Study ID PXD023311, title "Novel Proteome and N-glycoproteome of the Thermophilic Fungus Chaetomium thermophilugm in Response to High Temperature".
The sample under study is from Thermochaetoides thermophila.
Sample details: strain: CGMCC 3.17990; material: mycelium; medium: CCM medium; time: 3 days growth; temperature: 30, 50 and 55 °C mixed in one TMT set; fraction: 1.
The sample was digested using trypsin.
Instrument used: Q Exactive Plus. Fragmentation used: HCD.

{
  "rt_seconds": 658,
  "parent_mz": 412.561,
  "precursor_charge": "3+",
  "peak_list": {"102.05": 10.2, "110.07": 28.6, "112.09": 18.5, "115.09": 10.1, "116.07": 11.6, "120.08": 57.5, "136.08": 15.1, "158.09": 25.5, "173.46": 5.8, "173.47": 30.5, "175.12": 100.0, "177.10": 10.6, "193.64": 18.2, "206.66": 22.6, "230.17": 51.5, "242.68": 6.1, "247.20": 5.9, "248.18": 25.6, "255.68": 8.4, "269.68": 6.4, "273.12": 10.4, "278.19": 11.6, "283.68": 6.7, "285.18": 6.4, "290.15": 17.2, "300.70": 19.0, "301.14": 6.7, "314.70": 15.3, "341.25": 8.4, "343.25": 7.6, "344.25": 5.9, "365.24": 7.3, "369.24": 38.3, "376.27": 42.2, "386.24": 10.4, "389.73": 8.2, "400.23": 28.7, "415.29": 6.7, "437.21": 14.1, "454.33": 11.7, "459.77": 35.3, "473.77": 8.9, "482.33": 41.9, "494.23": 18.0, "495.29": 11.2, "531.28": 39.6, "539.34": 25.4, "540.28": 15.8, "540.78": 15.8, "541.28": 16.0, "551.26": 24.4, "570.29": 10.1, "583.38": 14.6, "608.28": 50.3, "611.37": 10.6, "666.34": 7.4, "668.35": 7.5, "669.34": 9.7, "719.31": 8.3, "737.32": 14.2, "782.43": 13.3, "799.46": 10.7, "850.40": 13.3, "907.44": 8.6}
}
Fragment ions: 175.12 y1, 290.15 y2, 437.21 y3, 494.23 y4, 551.26 y5, 608.28 y6, 737.32 y7, 850.40 y8, 193.64 b1++, 314.70 b3++, 799.46 b6, 400.23 b6++, 473.77 b7++, 531.28 b8++, 158.09 y1-NH3, 273.12 y2-NH3, 719.31 y7-H2O, 482.33 b2-NH3, 611.37 b3-NH3, 782.43 b6-NH3, 102.05 immonium E, 112.09 immonium R-NH3, 120.08 immonium F, 230.17 whole tag
First choice: (tmt)-RLEGGGFDR - 0.99
Modifications: a TMT 6/10/11-plex tag on the N-terminus
Theoretical neutral mass: 1234.6621 Da
Matched intensity: 53%
Bond coverage: 8 of 8
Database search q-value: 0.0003
Neutral mass: 1234.661 Da